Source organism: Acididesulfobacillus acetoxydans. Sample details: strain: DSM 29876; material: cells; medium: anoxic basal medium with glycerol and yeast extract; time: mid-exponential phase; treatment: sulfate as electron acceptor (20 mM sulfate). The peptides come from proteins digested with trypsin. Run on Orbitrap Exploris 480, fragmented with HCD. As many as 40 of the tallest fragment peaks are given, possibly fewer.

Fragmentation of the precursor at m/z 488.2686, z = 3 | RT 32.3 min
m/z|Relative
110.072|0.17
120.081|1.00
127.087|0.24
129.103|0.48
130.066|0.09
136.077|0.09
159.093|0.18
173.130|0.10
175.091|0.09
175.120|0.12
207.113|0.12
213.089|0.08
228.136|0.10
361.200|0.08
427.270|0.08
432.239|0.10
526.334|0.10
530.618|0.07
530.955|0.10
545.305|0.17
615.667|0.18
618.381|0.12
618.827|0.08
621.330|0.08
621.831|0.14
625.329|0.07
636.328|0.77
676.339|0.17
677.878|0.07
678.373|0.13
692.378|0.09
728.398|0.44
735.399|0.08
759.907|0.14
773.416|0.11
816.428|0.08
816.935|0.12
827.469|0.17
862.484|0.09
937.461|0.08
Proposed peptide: AKGGLVSDVFGAWR
Estimated confidence: firm, 99%
Lower-ranked matches: n/a
Modifications: none
Precursor mass error: +7.6 ppm
Explained intensity: 49%
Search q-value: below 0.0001
Protein match: Protein FixC (DEACI_2543, A0A8S0VXG4)
Residues: 414-427
Organism: Acididesulfobacillus acetoxydans
Neutral mass: 1461.784 Da
Fragment matches:
| m/z | ion |
|---|---|
| 120.08 | imm(F) |
| 159.09 | imm(W) |
| 175.12 | y1 |
| 228.14 | int GGL |
| 361.20 | y2 |
| 427.27 | b5 |
| 432.24 | y3 |
| 526.33 | b6 |
| 636.33 | y5 |
| 728.40 | b8 |
| 735.40 | y6 |
| 827.47 | b9 |
| 937.46 | y8 |